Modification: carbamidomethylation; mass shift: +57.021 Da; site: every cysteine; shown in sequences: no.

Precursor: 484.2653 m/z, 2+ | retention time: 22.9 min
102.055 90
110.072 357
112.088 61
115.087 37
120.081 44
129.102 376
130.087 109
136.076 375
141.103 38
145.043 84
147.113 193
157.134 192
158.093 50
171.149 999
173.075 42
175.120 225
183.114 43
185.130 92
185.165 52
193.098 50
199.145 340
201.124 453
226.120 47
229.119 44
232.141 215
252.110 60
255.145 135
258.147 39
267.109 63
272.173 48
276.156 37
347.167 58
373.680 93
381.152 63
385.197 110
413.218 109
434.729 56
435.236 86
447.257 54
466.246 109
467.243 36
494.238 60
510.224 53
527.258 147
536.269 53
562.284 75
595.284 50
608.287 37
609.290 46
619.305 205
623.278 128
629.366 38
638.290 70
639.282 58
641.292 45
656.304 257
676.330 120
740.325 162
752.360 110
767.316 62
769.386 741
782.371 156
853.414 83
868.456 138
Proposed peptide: VVLENHEK
ID confidence: 0.99
Alternative assignments: none in contention
Modifications: none
Molecular formula: C42H70N12O14
Precursor mass error: +2.7 ppm
Cleavages seen: 7 of 7
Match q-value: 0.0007
Precursor neutral mass: 966.516 Da
Ion assignments: 102.06 = imm(E); 110.07 = imm(H); 129.10 = y1-H2O; 130.09 = y1-NH3; 147.11 = y1; 171.15 = a2; 199.15 = b2; 252.11 = int. NH; 258.15 = y2-H2O; 267.11 = int. HE; 276.16 = y2; 381.15 = int. ENH; 385.20 = y6^2; 413.22 = y3; 434.73 = y7^2; 494.24 = int. LENH; 527.26 = y4; 638.29 = y5-H2O; 656.30 = y5; 752.36 = y6-NH3; 769.39 = y6; 868.46 = y7
Further peaks fit a co-eluting peptide: LAYGDGKDK, charge 2, m/z 483.75; its peaks: 185.13 = b2; 447.26 = y4; 562.28 = y5; 619.31 = y6; 782.37 = y7

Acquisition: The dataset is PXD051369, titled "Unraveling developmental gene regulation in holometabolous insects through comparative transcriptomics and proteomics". The sample comes from Bombyx mori. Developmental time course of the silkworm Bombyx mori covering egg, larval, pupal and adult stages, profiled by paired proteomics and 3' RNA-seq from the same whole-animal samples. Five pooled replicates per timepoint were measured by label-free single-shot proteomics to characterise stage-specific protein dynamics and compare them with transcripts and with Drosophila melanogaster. Digested with trypsin. How were the spectra acquired? On Orbitrap Exploris 480, using HCD.